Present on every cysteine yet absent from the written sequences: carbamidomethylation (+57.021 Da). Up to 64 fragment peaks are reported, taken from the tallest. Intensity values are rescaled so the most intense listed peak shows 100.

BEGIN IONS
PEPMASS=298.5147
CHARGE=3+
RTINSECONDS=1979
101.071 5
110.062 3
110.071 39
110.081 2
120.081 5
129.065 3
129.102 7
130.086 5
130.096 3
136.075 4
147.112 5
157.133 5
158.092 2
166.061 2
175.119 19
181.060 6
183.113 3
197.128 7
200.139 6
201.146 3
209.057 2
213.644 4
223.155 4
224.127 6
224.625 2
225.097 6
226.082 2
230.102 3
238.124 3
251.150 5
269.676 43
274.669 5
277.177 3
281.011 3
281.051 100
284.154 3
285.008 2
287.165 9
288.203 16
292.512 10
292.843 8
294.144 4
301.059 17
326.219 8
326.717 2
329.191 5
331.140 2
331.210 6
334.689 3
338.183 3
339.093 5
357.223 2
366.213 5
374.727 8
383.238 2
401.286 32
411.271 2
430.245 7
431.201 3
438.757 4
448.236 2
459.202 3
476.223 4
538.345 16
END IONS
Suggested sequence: QNIHLIR
Match confidence: 95%
Mods: none
Molecular formula: C39H68N14O10
Precursor mass error: -2.2 ppm
Intensity explained: 46%
Bonds covered: 6 of 6
Measured neutral mass: 892.522 Da
Annotated peaks:
- 101.071: a1
- 110.071: immonium H
- 158.092: y1-NH3
- 175.119: y1
- 201.146: y3++
- 223.155: internal-IH-CO
- 225.097: b2-H2O
- 226.082: b2-NH3
- 238.124: b4-H2O++
- 251.150: internal-IH
- 269.676: y4++
- 288.203: y2
- 292.512: precursor-H2O+++
- 292.843: precursor-NH3+++
- 326.219: y5++
- 338.183: b3-H2O
- 374.727: y6-NH3++
- 383.238: y6++
- 401.286: y3
- 476.223: b4-NH3
- 538.345: y4

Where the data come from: The sample material stems from Cricetulus griseus. Experimental condition: strain: CHO-K1 (monoclonal antibody producing); material: cells; medium: SFM-II; treatment: 37 °C (no shift). Digest: trypsin. Instrument: Orbitrap Eclipse (fragmentation by HCD).